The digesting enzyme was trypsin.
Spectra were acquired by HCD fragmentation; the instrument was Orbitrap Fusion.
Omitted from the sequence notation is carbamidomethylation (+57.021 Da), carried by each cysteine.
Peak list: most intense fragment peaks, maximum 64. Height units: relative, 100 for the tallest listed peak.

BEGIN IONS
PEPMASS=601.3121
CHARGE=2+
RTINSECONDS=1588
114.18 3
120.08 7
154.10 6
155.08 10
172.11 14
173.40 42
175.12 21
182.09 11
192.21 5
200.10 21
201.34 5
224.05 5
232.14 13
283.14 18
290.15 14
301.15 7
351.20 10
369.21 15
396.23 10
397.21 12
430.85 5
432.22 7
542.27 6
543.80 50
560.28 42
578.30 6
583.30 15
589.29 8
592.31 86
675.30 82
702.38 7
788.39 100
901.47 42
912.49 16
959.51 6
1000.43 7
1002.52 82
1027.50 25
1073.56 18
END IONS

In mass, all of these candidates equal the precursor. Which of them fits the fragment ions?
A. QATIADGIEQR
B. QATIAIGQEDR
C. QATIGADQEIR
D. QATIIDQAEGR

Chosen: D (QATIIDQAEGR).

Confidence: very strong
Peak labels: 172.11 -> a2; 175.12 -> y1; 182.09 -> b2-H2O; 200.10 -> b2; 232.14 -> y2; 283.14 -> b3-H2O; 301.15 -> b3; 396.23 -> b4-H2O; 397.21 -> b4-NH3; 432.22 -> y4; 542.27 -> y5-H2O; 560.28 -> y5; 592.31 -> parent-H2O 2+; 675.30 -> y6; 788.39 -> y7; 901.47 -> y8; 1002.52 -> y9; 1027.50 -> b10; 1073.56 -> y10